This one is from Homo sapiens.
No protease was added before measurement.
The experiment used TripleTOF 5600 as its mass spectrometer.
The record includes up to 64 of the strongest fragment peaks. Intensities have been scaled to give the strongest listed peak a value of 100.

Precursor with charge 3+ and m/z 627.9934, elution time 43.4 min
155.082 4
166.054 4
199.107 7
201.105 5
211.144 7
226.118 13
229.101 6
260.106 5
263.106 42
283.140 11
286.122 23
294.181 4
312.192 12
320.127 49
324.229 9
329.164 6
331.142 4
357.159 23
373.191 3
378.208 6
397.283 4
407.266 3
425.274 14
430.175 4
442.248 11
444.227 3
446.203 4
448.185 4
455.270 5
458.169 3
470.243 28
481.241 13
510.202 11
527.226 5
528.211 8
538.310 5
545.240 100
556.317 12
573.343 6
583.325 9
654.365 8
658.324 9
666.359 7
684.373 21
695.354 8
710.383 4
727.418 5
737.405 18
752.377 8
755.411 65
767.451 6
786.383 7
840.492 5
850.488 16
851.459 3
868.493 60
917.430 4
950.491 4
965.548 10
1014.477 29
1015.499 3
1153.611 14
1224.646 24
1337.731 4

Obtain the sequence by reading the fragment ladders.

In neutral form, the 3+ precursor at m/z 627.9934 has a mass of 1880.958 Da.

y ions read from the C-terminal end; the starting point is water plus a proton (19.018):
y1 166.054: +147.036 = M(+15.99)
y2 263.106: +97.052 = P
y3 320.127: +57.021 = G
y4 448.185: +128.058 = Q
y5 545.240: +97.055 = P
y6 658.324: +113.084 = L/I
y ion 786.383: +128.059 = maybe Q, or A + G; order not shown
y ion 917.430: +131.047 = M
y ion 1014.477: +97.047 = P
Mass difference, last y ion to MH+: 867.49 = a stretch that the mass alone does not identify

Beginning at a proton (1.007), read the b ions from the N-terminus:
b2 199.107: +198.100 = maybe P + T; order not shown
b3 312.192: +113.085 = L/I
b4 425.274: +113.082 = L/I
b5 556.317: +131.043 = M
b6 684.373: +128.056 = Q
b7 755.411: +71.038 = A
b8 868.493: +113.082 = L/I
b9 965.548: +97.055 = P
b11 1153.611: +188.063 = maybe G + M, or S + T; order not shown
b12 1224.646: +71.035 = A
b13 1337.731: +113.085 = L/I

Across the two ladders, b 1153.611 to the complement of y 786.383: 57.02 = G

Putting the steps together: [198.100]LLMQALPMGALPQGPM(ox). This is not a full sequence. Read L as L or I.

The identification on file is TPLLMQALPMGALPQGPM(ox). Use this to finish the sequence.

The gap of 198.100 is TP, calculated 198.100.
Calculated mass 1880.956 Da; observed 1880.958 Da.

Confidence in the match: high, 99%
Explained peaks: 545.240 y5 | 755.411 b7 | 868.493 b8 | 320.127 y3 | 263.106 y2 | 1014.477 y10 | 470.243 int PMGAL | 1224.646 b12 | 286.122 int PMG | 357.159 int PMGA | 684.373 b6 | 737.405 b7-18 | 850.488 b8-18 | 425.274 b4 | 1153.611 b11 | 226.118 int PQ | 481.241 y5-64 | 556.317 b5 | 312.192 b3 | 283.140 int PQG | 965.548 b9 | 658.324 y6 | 583.325 int PLLMQ | 324.229 int PLL | 528.211 y5-17 | 654.365 int PLLMQA | 786.383 y8 | 199.107 b2 | 211.144 int PL | 666.359 b6-18 | 229.101 int PM | 201.105 int PM-28 | 538.310 b5-18 | 840.492 a8 | 260.106 int MQ | 455.270 int PLLM | 727.418 a7 | 155.082 int GP | 430.175 y4-18 | 448.185 y4 | 294.181 b3-18 | 1337.731 b13 | 166.054 y1 | 331.142 int MQA | 917.430 y9 | 397.283 a4 | 373.191 int LMQ | 444.227 int LMQA | 407.266 b4-18 | 851.459 b8-17